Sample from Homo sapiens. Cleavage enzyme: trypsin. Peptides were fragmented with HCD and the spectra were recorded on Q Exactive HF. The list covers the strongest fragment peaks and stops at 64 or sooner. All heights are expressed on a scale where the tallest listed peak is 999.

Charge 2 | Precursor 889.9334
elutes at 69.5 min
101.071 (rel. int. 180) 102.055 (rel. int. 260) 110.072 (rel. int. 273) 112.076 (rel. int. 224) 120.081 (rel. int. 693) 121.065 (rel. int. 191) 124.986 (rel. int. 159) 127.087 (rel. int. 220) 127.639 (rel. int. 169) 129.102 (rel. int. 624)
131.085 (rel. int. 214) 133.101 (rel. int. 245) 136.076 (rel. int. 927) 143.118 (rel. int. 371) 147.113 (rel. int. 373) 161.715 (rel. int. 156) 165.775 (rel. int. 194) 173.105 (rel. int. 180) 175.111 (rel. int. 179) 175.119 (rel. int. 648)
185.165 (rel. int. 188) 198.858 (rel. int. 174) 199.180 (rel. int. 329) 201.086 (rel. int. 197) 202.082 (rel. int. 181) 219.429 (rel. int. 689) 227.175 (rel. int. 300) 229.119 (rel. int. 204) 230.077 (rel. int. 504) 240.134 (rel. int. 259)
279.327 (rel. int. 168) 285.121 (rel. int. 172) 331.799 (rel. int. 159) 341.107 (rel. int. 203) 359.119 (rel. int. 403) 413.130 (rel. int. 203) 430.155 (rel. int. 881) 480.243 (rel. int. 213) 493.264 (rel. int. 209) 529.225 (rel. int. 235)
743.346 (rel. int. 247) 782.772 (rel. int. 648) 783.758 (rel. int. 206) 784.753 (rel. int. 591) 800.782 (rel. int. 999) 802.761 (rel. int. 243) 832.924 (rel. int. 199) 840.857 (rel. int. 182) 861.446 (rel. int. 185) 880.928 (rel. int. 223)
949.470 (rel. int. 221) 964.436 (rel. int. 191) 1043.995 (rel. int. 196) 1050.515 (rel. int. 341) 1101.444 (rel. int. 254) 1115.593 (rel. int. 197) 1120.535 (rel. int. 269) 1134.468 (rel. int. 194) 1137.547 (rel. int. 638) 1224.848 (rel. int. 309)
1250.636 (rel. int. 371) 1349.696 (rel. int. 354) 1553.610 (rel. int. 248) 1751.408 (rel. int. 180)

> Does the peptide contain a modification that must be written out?
Modifications to report: none.

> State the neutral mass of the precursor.
The expression (m/z − 1.00728) × 2 evaluates to 1777.852 Da.

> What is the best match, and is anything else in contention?
NDEAVLSTIQNNFGEK [high]

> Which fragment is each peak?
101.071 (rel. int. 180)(imm. Q) 102.055 (rel. int. 260)(imm. E) 110.072 (rel. int. 273)(none) 112.076 (rel. int. 224)(none) 120.081 (rel. int. 693)(imm. F) 121.065 (rel. int. 191)(none) 124.986 (rel. int. 159)(none) 127.087 (rel. int. 220)(none) 127.639 (rel. int. 169)(none) 129.102 (rel. int. 624)(y1-H2O)
131.085 (rel. int. 214)(none) 133.101 (rel. int. 245)(none) 136.076 (rel. int. 927)(none) 143.118 (rel. int. 371)(none) 147.113 (rel. int. 373)(y1) 161.715 (rel. int. 156)(none) 165.775 (rel. int. 194)(none) 173.105 (rel. int. 180)(none) 175.111 (rel. int. 179)(none) 175.119 (rel. int. 648)(none)
185.165 (rel. int. 188)(none) 198.858 (rel. int. 174)(none) 199.180 (rel. int. 329)(none) 201.086 (rel. int. 197)(none) 202.082 (rel. int. 181)(a2) 219.429 (rel. int. 689)(none) 227.175 (rel. int. 300)(none) 229.119 (rel. int. 204)(none) 230.077 (rel. int. 504)(b2) 240.134 (rel. int. 259)(none)
279.327 (rel. int. 168)(none) 285.121 (rel. int. 172)(none) 331.799 (rel. int. 159)(none) 341.107 (rel. int. 203)(b3-H2O) 359.119 (rel. int. 403)(b3) 413.130 (rel. int. 203)(b4-NH3) 430.155 (rel. int. 881)(b4) 480.243 (rel. int. 213)(y4) 493.264 (rel. int. 209)(none) 529.225 (rel. int. 235)(b5)
743.346 (rel. int. 247)(none) 782.772 (rel. int. 648)(none) 783.758 (rel. int. 206)(none) 784.753 (rel. int. 591)(none) 800.782 (rel. int. 999)(none) 802.761 (rel. int. 243)(none) 832.924 (rel. int. 199)(none) 840.857 (rel. int. 182)(none) 861.446 (rel. int. 185)(none) 880.928 (rel. int. 223)(parent-H2O^2)
949.470 (rel. int. 221)(y8) 964.436 (rel. int. 191)(none) 1043.995 (rel. int. 196)(none) 1050.515 (rel. int. 341)(y9) 1101.444 (rel. int. 254)(none) 1115.593 (rel. int. 197)(none) 1120.535 (rel. int. 269)(y10-NH3) 1134.468 (rel. int. 194)(none) 1137.547 (rel. int. 638)(y10) 1224.848 (rel. int. 309)(none)
1250.636 (rel. int. 371)(y11) 1349.696 (rel. int. 354)(y12) 1553.610 (rel. int. 248)(none) 1751.408 (rel. int. 180)(none)

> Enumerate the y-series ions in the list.
y1, y4, y8, y9, y10, y11 and y12.

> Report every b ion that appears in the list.
b2, b3, b4 and b5.